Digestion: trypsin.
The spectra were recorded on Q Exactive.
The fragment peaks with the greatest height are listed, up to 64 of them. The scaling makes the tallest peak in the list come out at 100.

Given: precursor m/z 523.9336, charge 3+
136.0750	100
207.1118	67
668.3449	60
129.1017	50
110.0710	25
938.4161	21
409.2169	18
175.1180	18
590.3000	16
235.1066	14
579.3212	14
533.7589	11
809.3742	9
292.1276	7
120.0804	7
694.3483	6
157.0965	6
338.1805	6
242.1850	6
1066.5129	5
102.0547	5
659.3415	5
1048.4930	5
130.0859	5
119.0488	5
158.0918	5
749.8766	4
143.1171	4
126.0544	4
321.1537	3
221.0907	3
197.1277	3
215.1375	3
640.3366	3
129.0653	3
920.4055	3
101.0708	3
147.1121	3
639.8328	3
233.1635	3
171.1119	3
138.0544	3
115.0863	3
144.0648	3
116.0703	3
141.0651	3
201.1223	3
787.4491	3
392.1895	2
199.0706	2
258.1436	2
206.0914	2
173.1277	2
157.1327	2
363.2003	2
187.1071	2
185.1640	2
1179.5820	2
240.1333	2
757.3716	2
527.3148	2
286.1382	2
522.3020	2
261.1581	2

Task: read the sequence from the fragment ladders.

Precursor (3+) at m/z 523.9336: neutral mass 1568.779 Da.

From the C-terminus, the y series, with water plus one proton (19.018) as its origin:
y1 175.1180: +156.1002 = R
y2 338.1805: +163.0625 = Y
y3 409.2169: +71.0364 = A
y4 522.3020: +113.0851 = L/I
y5 579.3212: +57.0192 = G
y6 694.3483: +115.0271 = D
y7 809.3742: +115.0259 = D
y8 938.4161: +129.0419 = E
y9 1066.5129: +128.0968 = K
From the last y ion to the whole peptide (MH+): 503.27 = an unresolved gap

b ions in order from the N-terminus, measured from a proton (1.007):
b2 235.1066: +234.0993 = possibly A + Y, or F + S, or H + P
b3 292.1276: +57.0210 = G
b(n) 1048.4930: +756.3654 = an unresolved gap

From b 292.1276, y 1066.5129 and the neutral mass: 212.15 = possibly L/I + V

Reading, N- to C-terminus: [234.0993 Da]G[212.15 Da]KEDDGLAYR (unresolved stretches are given as masses). Mass does not tell L from I, so L stands for either.

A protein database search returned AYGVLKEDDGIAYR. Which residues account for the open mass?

234.0993 = AY (calculated 234.100)
212.15 = VL (calculated 212.152)
Whole peptide: calculated 1568.783 Da, measured 1568.779.

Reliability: 0.99
Peak annotations: imm E = 102.0547, GV-CO internal = 129.1017, imm Y = 136.0750, GI-CO internal = 143.1171, GV internal = 157.0965, y1-NH3 = 158.0918, GI internal = 171.1119, y1 = 175.1180, a2 = 207.1118, YG internal = 221.0907, b2 = 235.1066, KE-H2O internal = 240.1333, LK internal = 242.1850, KE internal = 258.1436, DGI internal = 286.1382, b3 = 292.1276, y2-NH3 = 321.1537, y2 = 338.1805, y3-NH3 = 392.1895, y3 = 409.2169, y4 = 522.3020, y9(2+) = 533.7589, y5 = 579.3212, y10(2+) = 590.3000, y11(2+) = 639.8328, y11(2+) 13C = 640.3366, y12-H2O(2+) = 659.3415, y12(2+) = 668.3449, y6 = 694.3483, y13(2+) = 749.8766, y7 = 809.3742, y8-H2O = 920.4055, y8 = 938.4161, b10 = 1048.4930, y9 = 1066.5129